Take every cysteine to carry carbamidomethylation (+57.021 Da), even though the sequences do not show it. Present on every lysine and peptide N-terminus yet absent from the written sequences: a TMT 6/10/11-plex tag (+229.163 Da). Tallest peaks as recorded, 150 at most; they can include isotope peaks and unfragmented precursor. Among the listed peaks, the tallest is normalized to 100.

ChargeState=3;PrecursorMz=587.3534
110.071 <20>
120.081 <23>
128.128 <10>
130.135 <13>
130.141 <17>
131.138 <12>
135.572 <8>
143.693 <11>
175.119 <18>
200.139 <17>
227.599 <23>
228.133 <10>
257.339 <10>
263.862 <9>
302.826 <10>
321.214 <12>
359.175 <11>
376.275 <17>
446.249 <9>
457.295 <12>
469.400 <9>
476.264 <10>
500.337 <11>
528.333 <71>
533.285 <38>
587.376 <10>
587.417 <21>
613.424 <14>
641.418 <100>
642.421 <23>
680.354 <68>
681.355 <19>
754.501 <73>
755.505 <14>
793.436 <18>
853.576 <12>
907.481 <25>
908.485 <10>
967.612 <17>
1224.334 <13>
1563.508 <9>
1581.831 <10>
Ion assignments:
y1 +R 175.119
y4 +GIM 476.264
y5 +G 533.285
y6 +F 680.354
y7 +I 793.436
y8 +N 907.481
b2 +VQ 457.295
b3 +A 528.333
b4 +I 641.418
b5 +L 754.501
b6 +V 853.576
b7 +N 967.612
a3 500.337
a4 613.424
internal-NI-CO 200.139
internal-NI 228.133
internal-GGIM 359.175
imm F 120.081
tag reporter 128.128
tag reporter 130.135
tag reporter 130.141
tag reporter 131.138
b4+i 642.421
y6+i 681.355
b5+i 755.505
y8+i 908.485
Hits:
#1 VQAILVNIFGGIMR: 0.99
Formula: C78[13C]4H139N20[15N]O19S; Theoretical neutral mass: 1759.0381 Da; Explained intensity: 77%; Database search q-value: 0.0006; From protein: Succinate--CoA ligase [ADP-forming] subunit beta, mitochondrial (Sucla2, Q9Z2I9); Residues: 370-383; Species: Mus musculus; Measured neutral mass: 1759.038 Da; Order not shown by the fragments: V1-Q2, G11-M13

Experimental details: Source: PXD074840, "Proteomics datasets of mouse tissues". Source species: Mus musculus. Tissue lysis in RIPA, acetone precipitation, trypsin digestion, TMT11plex labelling, ZIC-HILIC glycopeptide enrichment; Vanquish Neo nanoLC, Orbitrap Exploris 240, DDA stepped HCD. Conditions of this sample: strain: C57BL/6N; sex: male and female mixed in TMT set. Proteolytic enzyme: trypsin. Instrument used: Orbitrap Exploris 240. Fragmentation used: HCD.